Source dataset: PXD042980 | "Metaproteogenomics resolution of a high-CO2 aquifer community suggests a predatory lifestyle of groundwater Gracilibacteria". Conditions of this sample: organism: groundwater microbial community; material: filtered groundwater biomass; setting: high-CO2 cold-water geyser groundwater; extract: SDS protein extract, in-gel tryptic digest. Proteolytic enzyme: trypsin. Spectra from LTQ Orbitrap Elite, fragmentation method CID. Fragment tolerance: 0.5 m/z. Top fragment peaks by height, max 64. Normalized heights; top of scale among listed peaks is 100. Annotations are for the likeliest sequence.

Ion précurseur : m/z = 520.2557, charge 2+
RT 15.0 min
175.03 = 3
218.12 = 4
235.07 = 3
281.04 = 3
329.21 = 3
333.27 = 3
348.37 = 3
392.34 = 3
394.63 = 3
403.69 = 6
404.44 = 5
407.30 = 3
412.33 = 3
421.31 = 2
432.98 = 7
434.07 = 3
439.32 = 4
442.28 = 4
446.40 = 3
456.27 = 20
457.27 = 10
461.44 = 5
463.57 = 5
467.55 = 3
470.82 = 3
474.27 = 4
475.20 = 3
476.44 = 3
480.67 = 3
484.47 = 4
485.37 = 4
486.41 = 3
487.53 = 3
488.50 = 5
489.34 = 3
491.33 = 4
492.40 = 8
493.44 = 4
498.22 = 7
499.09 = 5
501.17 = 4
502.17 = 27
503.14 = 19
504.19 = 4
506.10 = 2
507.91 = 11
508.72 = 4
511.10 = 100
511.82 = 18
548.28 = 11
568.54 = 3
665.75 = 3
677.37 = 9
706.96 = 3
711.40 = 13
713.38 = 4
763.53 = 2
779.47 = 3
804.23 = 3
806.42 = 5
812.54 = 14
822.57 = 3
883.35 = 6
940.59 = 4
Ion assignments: 329.21 (b4); 333.27 (y3); 461.44 (y4); 474.27 (b5-H2O); 492.40 (b5); 511.10 (precursor-H2O(2+)); 548.28 (y5); 711.40 (y6); 812.54 (y7); 822.57 (b8); 940.59 (y9)
Candidates, best first: {"VGATYSQN[Deamidated]AK": 0.95}
Mods: deamidation on N8; Molecular formula: C44H70N12O17; Calculated monoisotopic mass: 1038.4982 Da; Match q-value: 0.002; Precursor neutral mass: 1038.497 Da; Order not fixed by the main ion series: G2-A3, A9-K10